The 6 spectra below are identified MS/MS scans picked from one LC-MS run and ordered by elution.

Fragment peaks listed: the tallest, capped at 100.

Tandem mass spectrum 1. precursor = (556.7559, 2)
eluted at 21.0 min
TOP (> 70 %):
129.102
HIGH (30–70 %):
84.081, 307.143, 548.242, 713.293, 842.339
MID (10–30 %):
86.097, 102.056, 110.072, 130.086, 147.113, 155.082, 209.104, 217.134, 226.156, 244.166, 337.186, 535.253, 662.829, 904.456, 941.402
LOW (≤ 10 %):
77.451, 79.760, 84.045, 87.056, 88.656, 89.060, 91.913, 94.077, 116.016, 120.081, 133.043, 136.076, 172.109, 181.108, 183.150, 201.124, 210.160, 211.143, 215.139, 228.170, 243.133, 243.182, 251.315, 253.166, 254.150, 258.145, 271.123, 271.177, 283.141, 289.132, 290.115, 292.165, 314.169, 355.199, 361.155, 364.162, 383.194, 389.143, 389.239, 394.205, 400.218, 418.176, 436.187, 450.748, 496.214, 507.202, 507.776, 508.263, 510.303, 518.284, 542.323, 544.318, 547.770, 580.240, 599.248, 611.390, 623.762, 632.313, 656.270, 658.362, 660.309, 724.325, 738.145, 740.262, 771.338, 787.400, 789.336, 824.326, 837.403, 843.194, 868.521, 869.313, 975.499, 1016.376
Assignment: [Carbamyl]-KVEGGYEC[Carbamidomethyl]K - very strong, 99%
Precursor error: +0.4 ppm
Explained intensity: 57%
Bonds covered: 8 of 8
Organism: Homo sapiens
Fragment matches:
| m/z | ion |
|---|---|
| 84.05 | E-H2O immonium |
| 84.08 | K-NH3 immonium |
| 102.06 | E immonium |
| 129.10 | y1-H2O |
| 130.09 | y1-NH3 |
| 133.04 | C(cam) immonium |
| 136.08 | Y immonium |
| 147.11 | y1 |
| 172.11 | b1 |
| 243.18 | a2 |
| 253.17 | b2-H2O |
| 254.15 | b2-NH3 |
| 271.18 | b2 |
| 289.13 | y2-H2O |
| 290.12 | y2-NH3 |
| 307.14 | y2 |
| 383.19 | b3-NH3 |
| 400.22 | b3 |
| 418.18 | y3-H2O |
| 436.19 | y3 |
| 548.24 | parent-NH3 2+ |
| 599.25 | y4 |
| 656.27 | y5 |
| 713.29 | y6 |
| 789.34 | b7-NH3 |
| 824.33 | y7-H2O |
| 842.34 | y7 |
| 941.40 | y8 |

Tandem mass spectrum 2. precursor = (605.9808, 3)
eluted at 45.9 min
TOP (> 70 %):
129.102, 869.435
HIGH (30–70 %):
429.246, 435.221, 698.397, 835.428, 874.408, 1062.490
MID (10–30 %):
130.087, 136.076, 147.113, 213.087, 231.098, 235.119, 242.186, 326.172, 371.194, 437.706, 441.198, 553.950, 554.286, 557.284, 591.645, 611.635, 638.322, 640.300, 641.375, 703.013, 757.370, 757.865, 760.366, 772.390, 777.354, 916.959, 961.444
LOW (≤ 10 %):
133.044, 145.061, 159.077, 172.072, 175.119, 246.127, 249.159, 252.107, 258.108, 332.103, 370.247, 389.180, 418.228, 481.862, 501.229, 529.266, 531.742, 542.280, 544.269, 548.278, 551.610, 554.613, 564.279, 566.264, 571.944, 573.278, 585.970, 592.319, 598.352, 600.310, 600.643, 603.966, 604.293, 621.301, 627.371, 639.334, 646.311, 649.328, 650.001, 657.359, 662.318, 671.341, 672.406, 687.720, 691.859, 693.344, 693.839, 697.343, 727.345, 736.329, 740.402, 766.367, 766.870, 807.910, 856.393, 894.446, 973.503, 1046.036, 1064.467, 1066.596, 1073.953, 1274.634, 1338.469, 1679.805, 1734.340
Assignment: [Carbamyl]-LKQELVTSPHNYTDK - very strong, 99%
Precursor error: +2.4 ppm
Explained intensity: 40%
Bonds covered: 9 of 14
Organism: Homo sapiens
Fragment matches:
| m/z | ion |
|---|---|
| 129.10 | a1 |
| 130.09 | y1-NH3 |
| 136.08 | Y immonium |
| 147.11 | y1 |
| 371.19 | int QEL |
| 389.18 | y6 2+ |
| 437.71 | y7 2+ |
| 531.74 | y9 2+ |
| 553.95 | y14 3+ |
| 554.29 | y14 3+ 13C |
| 600.31 | parent-NH3 3+ |
| 600.64 | parent-NH3 3+ 13C |
| 640.30 | y5 |
| 693.34 | y12-H2O 2+ |
| 693.84 | y12-NH3 2+ |
| 757.37 | y13-H2O 2+ |
| 757.87 | y13-NH3 2+ |
| 766.37 | y13 2+ |
| 766.87 | y13 2+ 13C |
| 777.35 | y6 |
| 835.43 | b14 2+ |
| 856.39 | y7-H2O |
| 874.41 | y7 |
| 961.44 | y8 |
| 1062.49 | y9 |
| 1274.63 | y11 |

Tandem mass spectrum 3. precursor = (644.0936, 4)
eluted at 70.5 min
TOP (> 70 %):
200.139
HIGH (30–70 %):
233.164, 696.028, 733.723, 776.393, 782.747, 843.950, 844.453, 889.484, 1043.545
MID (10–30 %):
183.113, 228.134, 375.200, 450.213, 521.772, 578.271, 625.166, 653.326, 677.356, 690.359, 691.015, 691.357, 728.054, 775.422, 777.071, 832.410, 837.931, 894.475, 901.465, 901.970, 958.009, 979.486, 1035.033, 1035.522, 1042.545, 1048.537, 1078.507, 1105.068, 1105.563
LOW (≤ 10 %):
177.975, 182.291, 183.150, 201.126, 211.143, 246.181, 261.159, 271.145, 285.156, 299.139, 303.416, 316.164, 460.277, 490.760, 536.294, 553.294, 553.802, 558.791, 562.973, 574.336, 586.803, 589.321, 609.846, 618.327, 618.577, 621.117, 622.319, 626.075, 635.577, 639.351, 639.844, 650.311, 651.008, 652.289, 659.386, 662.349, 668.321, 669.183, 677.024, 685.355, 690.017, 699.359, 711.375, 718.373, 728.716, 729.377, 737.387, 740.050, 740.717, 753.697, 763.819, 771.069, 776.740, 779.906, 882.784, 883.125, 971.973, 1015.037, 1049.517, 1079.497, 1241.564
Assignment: NLFIGNLDHSVSEVELRRAFEK - strong, 90%
Precursor error: +2.1 ppm
Explained intensity: 45%
Bonds covered: 10 of 21
Organism: Homo sapiens
Fragment matches:
| m/z | ion |
|---|---|
| 200.14 | a2 |
| 228.13 | b2 |
| 285.16 | int IGN |
| 375.20 | b3 |
| 460.28 | y7 2+ |
| 562.97 | y14 3+ |
| 574.34 | y9 2+ |
| 639.84 | parent-NH3 4+ |
| 677.02 | y17 3+ |
| 696.03 | y18 3+ |
| 733.72 | y19 3+ |
| 775.42 | y13 2+ |
| 782.75 | y20 3+ |
| 843.95 | y14 2+ |
| 844.45 | y14 2+ 13C |
| 901.47 | y15 2+ |
| 901.97 | y15 2+ 13C |
| 958.01 | y16 2+ |
| 1015.04 | y17 2+ |
| 1035.03 | y18-NH3 2+ |
| 1043.55 | y18 2+ |

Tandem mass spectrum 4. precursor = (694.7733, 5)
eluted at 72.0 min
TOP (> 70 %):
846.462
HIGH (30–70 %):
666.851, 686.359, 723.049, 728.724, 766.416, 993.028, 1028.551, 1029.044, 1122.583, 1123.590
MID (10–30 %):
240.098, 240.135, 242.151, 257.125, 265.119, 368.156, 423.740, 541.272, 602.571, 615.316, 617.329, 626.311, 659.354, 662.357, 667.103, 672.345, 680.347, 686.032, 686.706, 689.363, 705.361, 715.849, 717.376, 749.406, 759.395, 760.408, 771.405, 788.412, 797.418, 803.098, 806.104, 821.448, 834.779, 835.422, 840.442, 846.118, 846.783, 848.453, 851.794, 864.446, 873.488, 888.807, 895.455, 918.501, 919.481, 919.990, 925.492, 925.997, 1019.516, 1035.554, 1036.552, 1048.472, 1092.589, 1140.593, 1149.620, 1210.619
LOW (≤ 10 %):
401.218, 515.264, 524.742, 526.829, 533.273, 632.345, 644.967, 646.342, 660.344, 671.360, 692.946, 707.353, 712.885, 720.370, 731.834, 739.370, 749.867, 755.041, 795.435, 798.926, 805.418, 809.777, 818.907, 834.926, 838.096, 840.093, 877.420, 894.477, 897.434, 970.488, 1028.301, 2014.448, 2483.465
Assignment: FANSLVGVQQQLQAFNTYRTVEKPPKFTEK at M+1 - strong, 90%
Explained intensity: 33%
Bonds covered: 12 of 29
Organism: Homo sapiens
Fragment matches:
| m/z | ion |
|---|---|
| 423.74 | y7 2+ |
| 515.26 | b5-H2O |
| 533.27 | b5 |
| 615.32 | b6-NH3 |
| 632.35 | b6 |
| 662.36 | y16 3+ |
| 671.36 | b7-H2O |
| 672.35 | b7-NH3 |
| 686.03 | y17 3+ |
| 689.36 | b7 |
| 728.72 | y18 3+ |
| 749.41 | y6 |
| 766.42 | y19 3+ |
| 771.41 | b8-NH3 |
| 846.46 | y7 |
| 851.79 | y21 3+ |
| 894.48 | y22 3+ |
| 919.48 | y15 2+ |
| 919.99 | y15 2+ 13C |
| 993.03 | y16 2+ |
| 1028.55 | y17 2+ |
| 1029.04 | y17 2+ 13C |
| 1092.59 | y18 2+ |
| 1140.59 | y19-NH3 2+ |

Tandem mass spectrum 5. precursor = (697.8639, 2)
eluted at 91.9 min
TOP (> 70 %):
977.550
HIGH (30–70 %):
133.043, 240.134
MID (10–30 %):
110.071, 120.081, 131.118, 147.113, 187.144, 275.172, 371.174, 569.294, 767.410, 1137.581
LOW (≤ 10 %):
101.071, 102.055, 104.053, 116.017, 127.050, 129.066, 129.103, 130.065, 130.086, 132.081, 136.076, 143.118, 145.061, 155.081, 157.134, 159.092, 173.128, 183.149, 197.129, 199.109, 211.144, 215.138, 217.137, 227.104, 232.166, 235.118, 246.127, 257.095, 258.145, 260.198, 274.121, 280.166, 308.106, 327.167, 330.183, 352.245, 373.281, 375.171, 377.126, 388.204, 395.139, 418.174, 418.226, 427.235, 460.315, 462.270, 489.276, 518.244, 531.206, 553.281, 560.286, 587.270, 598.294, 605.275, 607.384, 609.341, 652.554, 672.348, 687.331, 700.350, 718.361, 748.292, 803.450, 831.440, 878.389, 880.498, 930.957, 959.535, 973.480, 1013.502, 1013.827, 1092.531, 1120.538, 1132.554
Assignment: [Carbamyl]-TLC[Carbamidomethyl]PLC[Carbamidomethyl]FSILK - very strong, 99%
Precursor error: +2.5 ppm
Explained intensity: 71%
Bonds covered: 10 of 10
Organism: Homo sapiens
Fragment matches:
| m/z | ion |
|---|---|
| 120.08 | F immonium |
| 129.10 | y1-H2O |
| 130.09 | y1-NH3 |
| 133.04 | C(cam) immonium |
| 145.06 | b1 |
| 147.11 | y1 |
| 183.15 | int PL-CO |
| 211.14 | int PL |
| 240.13 | b2-H2O |
| 246.13 | int LC[Carbamidomethyl]-CO |
| 258.15 | b2 |
| 260.20 | y2 |
| 274.12 | int LC[Carbamidomethyl] |
| 308.11 | int C[Carbamidomethyl]F |
| 371.17 | int LC[Carbamidomethyl]P |
| 373.28 | y3 |
| 377.13 | int C[Carbamidomethyl]FS-H2O |
| 395.14 | int C[Carbamidomethyl]FS |
| 418.17 | b3 |
| 460.32 | y4 |
| 489.28 | y8 2+ |
| 518.24 | int PLC[Carbamidomethyl]F |
| 531.21 | int C[Carbamidomethyl]PLC[Carbamidomethyl] |
| 560.29 | y9-H2O 2+ |
| 569.29 | y9 2+ |
| 605.28 | int PLC[Carbamidomethyl]FS |
| 607.38 | y5 |
| 718.36 | int PLC[Carbamidomethyl]FSI |
| 767.41 | y6 |
| 880.50 | y7 |
| 959.54 | y8-H2O |
| 977.55 | y8 |
| 1137.58 | y9 |

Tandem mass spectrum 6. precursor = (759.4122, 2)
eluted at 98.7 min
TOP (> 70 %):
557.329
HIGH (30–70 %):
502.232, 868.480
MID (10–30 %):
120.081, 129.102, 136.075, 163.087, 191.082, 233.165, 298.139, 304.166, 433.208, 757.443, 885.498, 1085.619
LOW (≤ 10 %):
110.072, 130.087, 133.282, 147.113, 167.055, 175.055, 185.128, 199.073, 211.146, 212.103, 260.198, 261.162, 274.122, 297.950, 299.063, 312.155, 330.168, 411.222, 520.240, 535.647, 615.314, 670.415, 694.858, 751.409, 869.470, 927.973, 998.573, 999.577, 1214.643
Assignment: [Carbamyl]-FIESIQSIPEALK - very strong, 99%
Precursor error: -2.5 ppm
Explained intensity: 79%
Bonds covered: 10 of 12
Organism: Homo sapiens
Fragment matches:
| m/z | ion |
|---|---|
| 120.08 | F immonium |
| 129.10 | y1-H2O |
| 130.09 | y1-NH3 |
| 147.11 | y1 |
| 163.09 | a1 |
| 185.13 | int AL |
| 191.08 | b1 |
| 260.20 | y2 |
| 298.14 | int PEA |
| 304.17 | b2 |
| 312.16 | int IES-H2O |
| 330.17 | int IES |
| 411.22 | int IPEA |
| 433.21 | b3 |
| 502.23 | b4-H2O |
| 520.24 | b4 |
| 557.33 | y5 |
| 615.31 | b5-H2O |
| 670.42 | y6 |
| 757.44 | y7 |
| 868.48 | y8-NH3 |
| 885.50 | y8 |
| 998.57 | y9 |
| 999.58 | y9 13C |
| 1085.62 | y10 |
| 1214.64 | y11 |

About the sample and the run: Sample from Homo sapiens. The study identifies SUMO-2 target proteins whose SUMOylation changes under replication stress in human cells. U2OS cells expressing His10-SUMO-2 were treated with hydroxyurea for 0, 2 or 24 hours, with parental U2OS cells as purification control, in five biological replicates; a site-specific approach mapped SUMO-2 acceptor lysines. Sample details: strain: U2OS; treatment: hydroxyurea; time: 2 h; extract: His10-SUMO-2 conjugate purification (denaturing). Protein digestion was performed with trypsin. Fragmentation mode: HCD.